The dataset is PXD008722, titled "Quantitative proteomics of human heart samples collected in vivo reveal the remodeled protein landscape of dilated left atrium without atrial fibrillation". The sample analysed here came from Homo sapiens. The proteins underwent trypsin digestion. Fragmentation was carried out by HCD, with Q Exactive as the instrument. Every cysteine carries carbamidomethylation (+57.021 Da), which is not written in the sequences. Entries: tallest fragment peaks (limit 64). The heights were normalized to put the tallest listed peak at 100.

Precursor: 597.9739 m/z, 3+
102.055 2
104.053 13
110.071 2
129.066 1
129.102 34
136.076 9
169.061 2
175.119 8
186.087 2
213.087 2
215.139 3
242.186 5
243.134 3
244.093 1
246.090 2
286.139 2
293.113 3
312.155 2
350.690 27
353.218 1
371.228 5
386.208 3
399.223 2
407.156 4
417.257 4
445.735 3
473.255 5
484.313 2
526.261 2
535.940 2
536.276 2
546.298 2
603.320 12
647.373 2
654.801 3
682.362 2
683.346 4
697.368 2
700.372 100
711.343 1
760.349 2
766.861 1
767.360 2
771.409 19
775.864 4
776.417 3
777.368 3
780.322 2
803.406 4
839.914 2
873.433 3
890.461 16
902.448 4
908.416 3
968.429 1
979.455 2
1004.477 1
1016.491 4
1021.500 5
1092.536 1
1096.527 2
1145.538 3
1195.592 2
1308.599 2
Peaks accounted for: y1 (175.119); y3 (417.257); y4 (546.298); y5 (603.320); y6 (700.372); y6 2+ (350.690); y7 (771.409); y7 2+ (386.208); y8 (902.448); y9 (1016.491); y10 (1145.538); y11 (1308.599); y11 2+ (654.801); y12 2+ (711.343); y13 2+ (775.864); y14 2+ (839.914); b2 (242.186); b3 (371.228); b4 (484.313); b5 (647.373); b6 (776.417); b7 (890.461); b7 2+ (445.735); b8 (1021.500); b9 (1092.536); y6-H2O (682.362); y6-NH3 (683.346); y13-H2O 2+ (766.861); y13-NH3 2+ (767.360); b3-H2O (353.218); b7-NH3 (873.433); b8-NH3 (1004.477); EI-CO internal (215.139); EI internal (243.134); EN internal (244.093); NM internal (246.090); YE internal (293.113); YEN internal (407.156); PGENK internal (526.261); immonium E (102.055); immonium M (104.053); immonium Y (136.076)
Sequence: LKEIYENMAPGENKR - confident, 99%
Modifications: none | Theoretical neutral mass: 1790.8985 Da | Error: +0.8 ppm | Intensity explained: 79% | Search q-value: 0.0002 | Protein match: 26S proteasome non-ATPase regulatory subunit 2 (PSMD2, Q13200) | Stretches of unproven order: N13-K14